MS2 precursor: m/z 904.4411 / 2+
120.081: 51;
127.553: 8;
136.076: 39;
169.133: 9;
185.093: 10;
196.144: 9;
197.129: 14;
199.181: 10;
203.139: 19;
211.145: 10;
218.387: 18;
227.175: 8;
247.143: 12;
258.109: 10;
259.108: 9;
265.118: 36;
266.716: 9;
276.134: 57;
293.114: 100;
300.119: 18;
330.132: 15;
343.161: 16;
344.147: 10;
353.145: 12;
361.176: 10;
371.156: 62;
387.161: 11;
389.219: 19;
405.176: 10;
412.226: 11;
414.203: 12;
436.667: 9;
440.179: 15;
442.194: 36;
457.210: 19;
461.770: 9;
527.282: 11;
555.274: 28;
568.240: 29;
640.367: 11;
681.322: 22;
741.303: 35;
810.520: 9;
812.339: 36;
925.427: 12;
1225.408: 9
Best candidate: YEFQIPSDAPSGEALLA
Match confidence: 0.70
Other candidates: none
Measured neutral mass: 1806.868 Da
Matched peaks: 120.081 [imm(F)]; 136.076 [imm(Y)]; 203.139 [y2]; 258.109 [int. GEA]; 265.118 [a2]; 293.114 [b2]; 300.119 [int. PSD]; 371.156 [int. PSDA]; 389.219 [int. FQI]; 405.176 [int. EFQ]; 440.179 [b3]; 442.194 [int. PSGEA]; 555.274 [int. PSGEAL]; 568.240 [b4]; 681.322 [b5]

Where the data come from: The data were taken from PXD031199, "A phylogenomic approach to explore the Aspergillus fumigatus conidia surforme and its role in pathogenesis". The sample: material: conidial surface peptides (trypsin shaving); medium: potato dextrose agar. Digestion of the proteins employed trypsin. Acquisition was done on Q Exactive HF.